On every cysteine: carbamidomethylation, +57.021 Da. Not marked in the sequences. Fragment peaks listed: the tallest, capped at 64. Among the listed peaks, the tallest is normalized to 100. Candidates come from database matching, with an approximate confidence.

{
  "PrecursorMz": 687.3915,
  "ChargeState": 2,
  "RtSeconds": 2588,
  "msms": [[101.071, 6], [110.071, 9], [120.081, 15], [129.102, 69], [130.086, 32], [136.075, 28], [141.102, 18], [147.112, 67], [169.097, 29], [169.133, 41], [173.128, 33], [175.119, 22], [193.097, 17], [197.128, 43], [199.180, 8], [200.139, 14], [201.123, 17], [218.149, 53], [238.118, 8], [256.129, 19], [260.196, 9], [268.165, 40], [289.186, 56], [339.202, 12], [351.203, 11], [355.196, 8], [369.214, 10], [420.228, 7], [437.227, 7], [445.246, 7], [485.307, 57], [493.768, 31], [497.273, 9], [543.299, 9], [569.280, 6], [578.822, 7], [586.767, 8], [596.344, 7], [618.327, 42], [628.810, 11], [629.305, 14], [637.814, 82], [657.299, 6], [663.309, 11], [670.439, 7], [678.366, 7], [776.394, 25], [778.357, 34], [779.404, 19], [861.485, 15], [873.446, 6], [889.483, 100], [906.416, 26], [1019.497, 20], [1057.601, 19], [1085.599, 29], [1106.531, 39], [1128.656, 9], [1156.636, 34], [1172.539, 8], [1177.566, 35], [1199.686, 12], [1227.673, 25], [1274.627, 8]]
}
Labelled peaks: 147.11 (y1+ +K) | 218.15 (y2+ +A) | 289.19 (y3+ +A) | 485.31 (y5+ +PV) | 663.31 (b5+) | 776.39 (b6+ +I) | 889.48 (b7+ +I) | 445.25 (b7++) | 493.77 (b8++ +P) | 1085.60 (b9+ +V) | 543.30 (b9++) | 1156.64 (b10+ +A) | 578.82 (b10++) | 1227.67 (b11+ +A) | 129.10 (y1-H2O+) | 130.09 (y1-NH3+) | 200.14 (y2-H2O+) | 201.12 (y2-NH3+) | 861.49 (a7+) | 1057.60 (a9+) | 268.17 (int PVA) | 339.20 (int PVAA) | 120.08 (Imm-F)
Top candidate: FTREEIIPVAAK
Confidence in the match: 99%
Mods: none
Calculated mass: 1372.7715 Da
Precursor mass error: -2.2 ppm
Intensity explained: 50%
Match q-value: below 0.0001
Protein: Medium-chain specific acyl-CoA dehydrogenase, mitochondrial (100114108, A0A7M7QWU1)
Location: 45-56
Taxon: Nasonia vitripennis
Neutral mass: 1372.768 Da

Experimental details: The sample is from Nasonia vitripennis. The proteins underwent trypsin digestion. Acquisition was done on Q Exactive HF.